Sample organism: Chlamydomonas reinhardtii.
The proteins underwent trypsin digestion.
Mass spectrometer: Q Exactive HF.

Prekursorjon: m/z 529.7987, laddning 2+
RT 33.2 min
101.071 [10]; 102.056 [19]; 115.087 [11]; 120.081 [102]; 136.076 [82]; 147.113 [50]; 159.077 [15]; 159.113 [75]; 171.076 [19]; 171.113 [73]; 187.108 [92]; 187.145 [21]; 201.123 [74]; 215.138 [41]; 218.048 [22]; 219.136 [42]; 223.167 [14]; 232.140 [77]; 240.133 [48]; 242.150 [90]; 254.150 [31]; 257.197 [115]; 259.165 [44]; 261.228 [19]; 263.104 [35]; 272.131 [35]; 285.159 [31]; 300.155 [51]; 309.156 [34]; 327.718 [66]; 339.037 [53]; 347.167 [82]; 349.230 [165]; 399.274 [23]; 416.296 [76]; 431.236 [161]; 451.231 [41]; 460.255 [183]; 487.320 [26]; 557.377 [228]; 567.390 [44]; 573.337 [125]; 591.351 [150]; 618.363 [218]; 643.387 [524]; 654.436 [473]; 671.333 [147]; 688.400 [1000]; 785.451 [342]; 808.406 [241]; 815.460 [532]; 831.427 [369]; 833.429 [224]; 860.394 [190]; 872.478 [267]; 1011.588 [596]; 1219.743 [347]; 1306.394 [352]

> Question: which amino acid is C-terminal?
Lysine [K].

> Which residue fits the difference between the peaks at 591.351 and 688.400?
Between the peaks lies a gap of 97.049, matching proline (P), for which the residue mass is 97.053.

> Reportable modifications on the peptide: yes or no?
Nope.

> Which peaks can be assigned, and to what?
120.081 = imm(F), 147.113 = y1, 159.113 = a2, 187.108 = b2, 573.337 = y5-H2O, 591.351 = y5, 688.400 = y6, 785.451 = y7, 872.478 = y8

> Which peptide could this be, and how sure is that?
SVSPPPFSLK
Estimated confidence: secure, 98%
Could also be: n/a

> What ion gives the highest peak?
The m/z 688.400 peak is y6, meaning the last 6 residues (PPFSLK), charge 1+.

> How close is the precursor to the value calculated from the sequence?
With a calculated m/z of 529.7977, the error comes to +1.9 ppm.

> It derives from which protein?
Cytoplasmic dynein 2 heavy chain 1 (DHC1B, Q9SMH5), residues 3713 to 3722; number of other genes with the same peptide: 1.

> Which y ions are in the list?
y1, y5, y6, y7 and y8.